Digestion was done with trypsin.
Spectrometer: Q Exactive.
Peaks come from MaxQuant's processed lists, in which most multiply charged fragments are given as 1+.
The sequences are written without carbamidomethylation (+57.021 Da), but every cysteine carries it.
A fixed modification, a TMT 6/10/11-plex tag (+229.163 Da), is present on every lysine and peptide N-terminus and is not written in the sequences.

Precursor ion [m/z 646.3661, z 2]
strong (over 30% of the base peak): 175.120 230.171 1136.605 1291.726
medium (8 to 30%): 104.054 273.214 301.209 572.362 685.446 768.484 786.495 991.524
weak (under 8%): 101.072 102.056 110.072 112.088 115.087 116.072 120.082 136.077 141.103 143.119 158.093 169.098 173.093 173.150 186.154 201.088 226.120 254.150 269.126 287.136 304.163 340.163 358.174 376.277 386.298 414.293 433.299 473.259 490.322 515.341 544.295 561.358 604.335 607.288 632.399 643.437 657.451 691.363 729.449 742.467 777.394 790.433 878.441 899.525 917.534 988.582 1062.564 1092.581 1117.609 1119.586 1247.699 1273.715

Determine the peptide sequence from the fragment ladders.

Precursor (2+) at m/z 646.3661: neutral mass 1290.718 Da.

y ladder (C-terminus first), start = water + proton (19.018):
y1 175.120: +156.102 = R
y2 304.163: +129.043 = E
y? 607.288: +303.125 = possibly M(+15.99) + R (order not shown)
y? 777.394: +170.106 = possibly A + V, or G + L/I (order not shown)
y? 878.441: +101.047 = T
y? 991.524: +113.083 = L/I
Last y -> MH+ (whole peptide): 300.20 = A with the terminal +229.16

b series | from N-terminus | start H+ (1.007):
b1 301.209: +300.202 = A with the terminal +229.16
b2 414.293: +113.084 = L/I
b3 515.341: +101.048 = T
b4 572.362: +57.021 = G
b5 685.446: +113.084 = L/I
b6 786.495: +101.049 = T
b7 917.534: +131.039 = M
b9 1117.609: +200.075 = possibly A + E (order not shown)
Subtract the last b ion from the whole peptide (MH+, less water): 156.11 = R

The complement of y 304.163 lies 71.04 from b 917.534: A

Match = ALTGLTMAER, mass (calc.) = 1290.717 Da. The masses do not tell L from I, so that choice is not read from the ladders.

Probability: 99%
Fragment matches:
175.120 → y1
304.163 → y2
607.288 → y5
777.394 → y7
878.441 → y8
991.524 → y9
301.209 → b1
414.293 → b2
515.341 → b3
572.362 → b4
685.446 → b5
786.495 → b6
917.534 → b7
1117.609 → b9
158.093 → y1-NH3
287.136 → y2-NH3
358.174 → y3-NH3
768.484 → b6-H2O
899.525 → b7-H2O
273.214 → a1
386.298 → a2
657.451 → a5
1291.726 → precursor
102.056 → imm E
104.054 → imm M
112.088 → imm R-NH3
230.171 → cleaved tag